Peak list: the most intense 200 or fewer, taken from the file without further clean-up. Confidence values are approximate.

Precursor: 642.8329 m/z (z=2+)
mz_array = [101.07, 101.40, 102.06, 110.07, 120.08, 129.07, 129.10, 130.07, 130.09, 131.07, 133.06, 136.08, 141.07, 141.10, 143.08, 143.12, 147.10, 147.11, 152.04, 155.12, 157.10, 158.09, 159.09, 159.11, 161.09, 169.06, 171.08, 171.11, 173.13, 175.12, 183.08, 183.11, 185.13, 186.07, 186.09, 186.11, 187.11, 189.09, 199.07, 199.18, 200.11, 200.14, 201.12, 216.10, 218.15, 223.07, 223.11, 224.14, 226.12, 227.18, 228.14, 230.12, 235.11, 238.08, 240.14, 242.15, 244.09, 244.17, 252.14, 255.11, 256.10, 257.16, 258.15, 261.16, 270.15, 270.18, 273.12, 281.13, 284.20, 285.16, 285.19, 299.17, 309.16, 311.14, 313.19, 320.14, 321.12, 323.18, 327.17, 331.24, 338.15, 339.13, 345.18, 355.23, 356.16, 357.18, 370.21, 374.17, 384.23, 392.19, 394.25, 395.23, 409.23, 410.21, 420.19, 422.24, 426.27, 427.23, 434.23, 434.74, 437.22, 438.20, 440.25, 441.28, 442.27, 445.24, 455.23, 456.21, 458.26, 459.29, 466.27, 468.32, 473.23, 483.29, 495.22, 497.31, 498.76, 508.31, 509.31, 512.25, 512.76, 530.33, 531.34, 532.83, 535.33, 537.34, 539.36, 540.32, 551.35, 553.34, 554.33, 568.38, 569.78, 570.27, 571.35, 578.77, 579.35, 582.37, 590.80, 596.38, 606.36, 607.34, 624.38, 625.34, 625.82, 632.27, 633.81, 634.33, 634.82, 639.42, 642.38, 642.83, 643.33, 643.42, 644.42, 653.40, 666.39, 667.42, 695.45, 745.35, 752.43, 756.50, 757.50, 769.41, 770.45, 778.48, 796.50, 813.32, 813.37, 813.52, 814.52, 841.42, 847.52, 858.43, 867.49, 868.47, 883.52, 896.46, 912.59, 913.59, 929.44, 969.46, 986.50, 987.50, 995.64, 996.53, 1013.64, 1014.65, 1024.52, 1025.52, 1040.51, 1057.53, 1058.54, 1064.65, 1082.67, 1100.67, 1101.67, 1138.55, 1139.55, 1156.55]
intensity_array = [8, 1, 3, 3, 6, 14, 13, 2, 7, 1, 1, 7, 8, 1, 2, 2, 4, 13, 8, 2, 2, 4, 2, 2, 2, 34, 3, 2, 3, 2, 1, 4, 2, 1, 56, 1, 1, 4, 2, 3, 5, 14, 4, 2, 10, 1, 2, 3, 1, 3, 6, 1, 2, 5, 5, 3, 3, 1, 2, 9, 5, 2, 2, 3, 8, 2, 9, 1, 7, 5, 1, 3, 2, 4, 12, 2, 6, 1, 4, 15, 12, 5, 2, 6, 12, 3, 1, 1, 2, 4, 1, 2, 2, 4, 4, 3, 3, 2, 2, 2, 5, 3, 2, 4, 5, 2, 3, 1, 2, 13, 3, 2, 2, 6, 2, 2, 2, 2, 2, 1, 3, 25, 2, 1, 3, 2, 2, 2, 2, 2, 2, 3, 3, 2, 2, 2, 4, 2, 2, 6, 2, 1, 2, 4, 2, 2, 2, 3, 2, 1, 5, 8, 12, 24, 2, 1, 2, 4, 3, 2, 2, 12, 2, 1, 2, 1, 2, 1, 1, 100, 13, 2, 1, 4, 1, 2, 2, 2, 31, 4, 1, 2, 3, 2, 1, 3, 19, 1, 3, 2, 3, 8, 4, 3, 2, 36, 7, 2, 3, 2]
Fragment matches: y1 = 147.11 | y2 = 261.16 | y5 = 632.27 | y6 = 745.35 | y7 = 858.43 | y8 = 986.50 | y9 = 1057.53 | b2 = 228.14 | b3 = 299.17 | b4 = 427.23 | b5 = 540.32 | b6 = 653.40 | b9 = 1024.52 | b10 = 1138.55 | y1-H2O = 129.10 | y1-NH3 = 130.09 | y7-NH3 = 841.42 | y8-NH3 = 969.46 | y9-NH3 = 1040.51 | b4-H2O = 409.23 | b4-NH3 = 410.21 | a2 = 200.14 | precursor-NH3++ = 634.33 | precursor++ = 642.83 | Q immonium = 101.07 | Y immonium = 136.08 | y8 isotope = 987.50 | y9 isotope = 1058.54 | b10 isotope = 1139.55
Candidate sequences:
1. NLAQLLGYENK with a sodium ion in place of a proton (+21.982 Da) (unlocalised) 0.40

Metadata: Sample species: Saccharomyces cerevisiae. The sample: material: mitochondria; genotype: wild type; method: Orbitrap Exploris 480, DDA positive mode. Enzymatic digestion was performed using trypsin. MS2 fragmentation method: HCD.